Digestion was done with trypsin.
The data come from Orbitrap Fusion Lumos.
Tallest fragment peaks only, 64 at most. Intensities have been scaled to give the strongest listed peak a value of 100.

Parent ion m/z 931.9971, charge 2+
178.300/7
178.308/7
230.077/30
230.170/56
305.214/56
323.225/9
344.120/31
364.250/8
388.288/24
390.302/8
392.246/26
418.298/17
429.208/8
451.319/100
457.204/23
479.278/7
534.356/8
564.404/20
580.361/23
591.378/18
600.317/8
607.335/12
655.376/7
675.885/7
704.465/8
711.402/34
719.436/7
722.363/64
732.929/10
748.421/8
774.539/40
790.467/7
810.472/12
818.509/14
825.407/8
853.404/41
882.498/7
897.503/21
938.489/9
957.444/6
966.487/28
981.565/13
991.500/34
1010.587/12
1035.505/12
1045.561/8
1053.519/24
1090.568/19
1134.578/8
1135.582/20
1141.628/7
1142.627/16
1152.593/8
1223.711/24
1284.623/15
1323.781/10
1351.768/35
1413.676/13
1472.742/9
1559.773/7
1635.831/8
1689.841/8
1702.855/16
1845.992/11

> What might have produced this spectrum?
{"(tmtpro)-SSQDMLSVMEK(tmtpro)": "confident"}

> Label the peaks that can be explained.
305.214	intact tag
364.250	a1
392.246	b1
451.319	y1
479.278	b2
580.361	y2
607.335	b3
711.402	y3
722.363	b4
810.472	y4
825.407	a5
853.404	b5
897.503	y5
938.489	a6
966.487	b6
1010.587	y6
1035.505	b7-H2O
1053.519	b7
1134.578	b8-H2O
1141.628	y7
1152.593	b8

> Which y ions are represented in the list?
y1, y2, y3, y4, y5, y6 and y7.